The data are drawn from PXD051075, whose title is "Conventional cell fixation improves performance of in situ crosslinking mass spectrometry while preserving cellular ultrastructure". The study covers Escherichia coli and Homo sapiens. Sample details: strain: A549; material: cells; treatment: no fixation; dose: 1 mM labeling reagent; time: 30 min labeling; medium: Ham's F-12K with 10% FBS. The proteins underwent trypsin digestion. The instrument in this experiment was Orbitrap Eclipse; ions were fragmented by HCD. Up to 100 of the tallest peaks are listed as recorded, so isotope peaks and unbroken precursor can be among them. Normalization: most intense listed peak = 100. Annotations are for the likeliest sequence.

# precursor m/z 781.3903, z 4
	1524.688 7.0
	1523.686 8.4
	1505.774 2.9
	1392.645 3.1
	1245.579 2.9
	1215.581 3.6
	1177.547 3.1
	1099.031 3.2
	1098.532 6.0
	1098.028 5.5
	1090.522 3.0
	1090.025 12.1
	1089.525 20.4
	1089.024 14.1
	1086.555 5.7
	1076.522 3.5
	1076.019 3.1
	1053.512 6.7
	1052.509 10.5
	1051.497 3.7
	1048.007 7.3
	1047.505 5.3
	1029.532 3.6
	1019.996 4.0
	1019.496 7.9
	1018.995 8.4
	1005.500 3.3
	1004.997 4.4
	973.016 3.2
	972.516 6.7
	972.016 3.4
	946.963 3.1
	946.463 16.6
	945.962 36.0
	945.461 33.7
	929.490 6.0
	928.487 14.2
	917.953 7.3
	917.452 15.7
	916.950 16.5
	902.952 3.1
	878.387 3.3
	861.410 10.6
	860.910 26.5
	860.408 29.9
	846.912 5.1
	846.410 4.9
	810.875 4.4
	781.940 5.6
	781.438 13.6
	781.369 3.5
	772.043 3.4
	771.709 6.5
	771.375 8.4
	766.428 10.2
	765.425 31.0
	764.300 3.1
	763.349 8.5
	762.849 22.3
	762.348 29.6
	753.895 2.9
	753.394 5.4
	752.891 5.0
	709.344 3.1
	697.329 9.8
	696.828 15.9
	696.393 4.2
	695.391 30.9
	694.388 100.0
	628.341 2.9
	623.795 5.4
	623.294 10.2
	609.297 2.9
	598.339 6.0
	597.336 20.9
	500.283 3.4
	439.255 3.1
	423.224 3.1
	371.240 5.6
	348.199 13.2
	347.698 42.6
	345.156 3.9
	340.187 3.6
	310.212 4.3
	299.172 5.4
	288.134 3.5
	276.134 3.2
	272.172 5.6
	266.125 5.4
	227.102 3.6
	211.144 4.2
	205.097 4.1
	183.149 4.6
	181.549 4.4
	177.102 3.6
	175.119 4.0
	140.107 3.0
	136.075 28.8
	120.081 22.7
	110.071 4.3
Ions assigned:
110.071: Imm-H
120.081: Imm-F
136.075: Imm-Y
175.119: y1
177.102: internal GF-CO
205.097: internal GF
227.102: internal PE
266.125: b2
272.172: y2
299.172: y5++
310.212: internal PVL
347.698: y6++
348.199: y6++ iso1
371.240: y3
423.224: internal PPEV
500.283: y4
597.336: y5
598.339: y5 iso1
623.294: b10++
623.795: b10++ iso1
694.388: y6
695.391: y6 iso1
696.393: y6 iso2
696.828: b11++
697.329: b11++ iso1
709.344: b5
762.348: b12++
762.849: b12++ iso1
763.349: b12++ iso2
765.425: y7
766.428: y7 iso1
810.875: b13++
860.408: b14++
860.910: b14++ iso1
861.410: b14++ iso2
916.950: b15++
917.452: b15++ iso1
917.953: b15++ iso2
928.487: y8
929.490: y8 iso1
945.461: b16++
945.962: b16++ iso1
946.463: b16++ iso2
946.963: b16++ iso3
1018.995: b17++
1019.496: b17++ iso1
1019.996: b17++ iso2
1029.532: y9
1047.505: b18++
1048.007: b18++ iso1
1051.497: b8
1086.555: y10
1089.024: b19-H2O++
1089.525: b19-H2O++ iso1
1090.025: b19-H2O++ iso2
1090.522: b19-H2O++ iso3
1098.028: b19++
1098.532: b19++ iso1
1099.031: b19++ iso2
1245.579: b10
1392.645: b11
1523.686: b12
1524.688: b12 iso1
Proposed peptide: HQC[+57.0215]VK[+56.0262]LNDGHFMPVLGFGTYAPPEVPR
Probability: 90%
PTMs: carbamidomethylation on C3 and propionylation on K5; Calculated monoisotopic mass: 3121.5266 Da; Error: +1.8 ppm; Backbone bonds with an ion: 20 of 26